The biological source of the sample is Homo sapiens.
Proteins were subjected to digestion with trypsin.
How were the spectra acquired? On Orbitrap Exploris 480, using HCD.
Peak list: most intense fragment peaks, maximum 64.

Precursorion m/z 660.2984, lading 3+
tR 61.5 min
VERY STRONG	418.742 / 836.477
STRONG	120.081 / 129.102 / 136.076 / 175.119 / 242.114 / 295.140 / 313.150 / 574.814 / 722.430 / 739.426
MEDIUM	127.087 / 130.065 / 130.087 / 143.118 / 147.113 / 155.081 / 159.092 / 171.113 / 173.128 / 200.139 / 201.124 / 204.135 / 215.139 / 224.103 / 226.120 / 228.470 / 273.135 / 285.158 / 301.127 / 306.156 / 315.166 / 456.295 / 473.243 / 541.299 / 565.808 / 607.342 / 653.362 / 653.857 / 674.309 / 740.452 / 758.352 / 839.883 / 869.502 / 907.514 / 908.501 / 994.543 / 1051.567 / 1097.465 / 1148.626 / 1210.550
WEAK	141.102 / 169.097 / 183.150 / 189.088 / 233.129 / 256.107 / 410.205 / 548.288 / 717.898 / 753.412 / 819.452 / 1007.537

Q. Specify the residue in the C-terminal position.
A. Lysine (K).

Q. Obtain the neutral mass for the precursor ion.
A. Applying (m/z − 1.00728) × 3 yields 1977.873 Da.

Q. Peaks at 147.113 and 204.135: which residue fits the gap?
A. For a gap of 57.022, the match is glycine (G), with residue mass 57.021.

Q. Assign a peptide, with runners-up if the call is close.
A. NWYPAHIEDIDYEEGK, probability 0.99

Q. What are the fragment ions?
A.
mz,ion
129.102,y1-H2O
130.087,y1-NH3
136.076,immonium Y
147.113,y1
159.092,immonium W
204.135,y2
273.135,a2
301.127,b2
306.156,int. PAH
315.166,y3-H2O
674.309,y11++
758.352,y13++
839.883,y14++
1097.465,y9
1210.550,y10

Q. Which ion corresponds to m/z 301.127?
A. The peak at m/z 301.127 is assigned to b2, which represents the first 2 residues (NW), charge 1+.

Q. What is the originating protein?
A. PHD finger protein 20 (PHF20, Q9BVI0), residues 27 to 42.

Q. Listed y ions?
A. y1, y2, y9, y10, y11, y13 and y14.